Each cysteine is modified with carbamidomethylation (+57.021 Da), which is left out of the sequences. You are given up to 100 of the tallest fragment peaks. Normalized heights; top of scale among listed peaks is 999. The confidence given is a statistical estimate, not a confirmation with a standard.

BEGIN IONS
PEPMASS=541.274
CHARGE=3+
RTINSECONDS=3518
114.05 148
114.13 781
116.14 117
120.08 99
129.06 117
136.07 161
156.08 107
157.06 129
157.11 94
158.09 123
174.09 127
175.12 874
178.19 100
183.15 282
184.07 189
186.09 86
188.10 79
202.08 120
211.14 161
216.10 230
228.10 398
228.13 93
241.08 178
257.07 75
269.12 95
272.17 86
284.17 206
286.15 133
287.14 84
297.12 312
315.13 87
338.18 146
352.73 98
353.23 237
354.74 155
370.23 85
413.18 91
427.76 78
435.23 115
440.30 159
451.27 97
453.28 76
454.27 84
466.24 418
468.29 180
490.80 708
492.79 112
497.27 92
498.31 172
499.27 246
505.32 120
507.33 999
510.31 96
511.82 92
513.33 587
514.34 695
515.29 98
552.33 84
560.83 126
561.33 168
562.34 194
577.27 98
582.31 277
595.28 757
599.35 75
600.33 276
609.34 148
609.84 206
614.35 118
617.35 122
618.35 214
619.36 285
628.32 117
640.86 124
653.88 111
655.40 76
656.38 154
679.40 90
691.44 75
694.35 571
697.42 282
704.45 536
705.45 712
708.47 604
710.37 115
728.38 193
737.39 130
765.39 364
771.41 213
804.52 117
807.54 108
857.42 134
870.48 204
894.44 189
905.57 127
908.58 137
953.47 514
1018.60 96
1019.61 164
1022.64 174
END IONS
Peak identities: y1 (175.12), a1 (114.13), y4 (595.28), y5 (694.35), y3 (466.24), y6 (765.39), b5-18 (582.31), b5 (600.33), b4 (499.27), b6 (728.38), y7 (894.44), imm Y (136.07), b7 (857.42), y2-17 (286.15), y1-17 (158.09), b6-18 (710.37), y4-18 (577.27), y1-18 (157.11), b3 (370.23)
Top candidate: (me2)-ILDETQEAVEYQR, probability 0.90
Molecular formula: C70H112N18O26 | Calculated mass: 1620.7995 Da | Matched intensity: 27% | Bonds covered: 9 of 12 | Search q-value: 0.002 | Source protein: Charged multivesicular body protein 6 (Chmp6, P0C0A3) | Residues: 126-138 | Observed mass: 1620.800 Da | Residues the ladder does not order: I1-D3, Y11-Q12

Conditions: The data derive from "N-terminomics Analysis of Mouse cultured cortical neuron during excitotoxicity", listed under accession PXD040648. The sample originates from Mus musculus. The protease here was trypsin. Acquired on LTQ Orbitrap with HCD.